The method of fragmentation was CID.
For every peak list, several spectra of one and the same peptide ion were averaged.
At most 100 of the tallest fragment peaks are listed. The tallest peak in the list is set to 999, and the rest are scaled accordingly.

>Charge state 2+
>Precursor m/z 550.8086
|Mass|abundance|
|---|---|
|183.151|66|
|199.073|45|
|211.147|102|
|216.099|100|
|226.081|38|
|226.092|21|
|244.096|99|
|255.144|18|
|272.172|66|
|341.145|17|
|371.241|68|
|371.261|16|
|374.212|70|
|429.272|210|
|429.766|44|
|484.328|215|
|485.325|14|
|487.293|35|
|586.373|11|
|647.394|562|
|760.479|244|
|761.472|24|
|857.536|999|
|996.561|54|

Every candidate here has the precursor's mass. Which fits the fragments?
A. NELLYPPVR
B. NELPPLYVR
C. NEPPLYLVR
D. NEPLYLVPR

Result: D, NEPLYLVPR.

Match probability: 99%
Matched peaks: 183.151 -> internal PL-CO | 211.147 -> internal PL | 216.099 -> a(2) | 226.081 -> b(2)-H2O | 244.096 -> b(2) | 255.144 -> y(2)-NH3 | 272.172 -> y(2) | 341.145 -> b(3) | 371.241 -> y(3) | 374.212 -> internal PLY | 429.272 -> y(7)++ | 429.766 -> y(7)++ M+1 | 484.328 -> y(4) | 485.325 -> y(4) M+1 | 487.293 -> internal PLYL | 586.373 -> internal PLYLV | 647.394 -> y(5) | 760.479 -> y(6) | 761.472 -> y(6) M+1 | 857.536 -> y(7)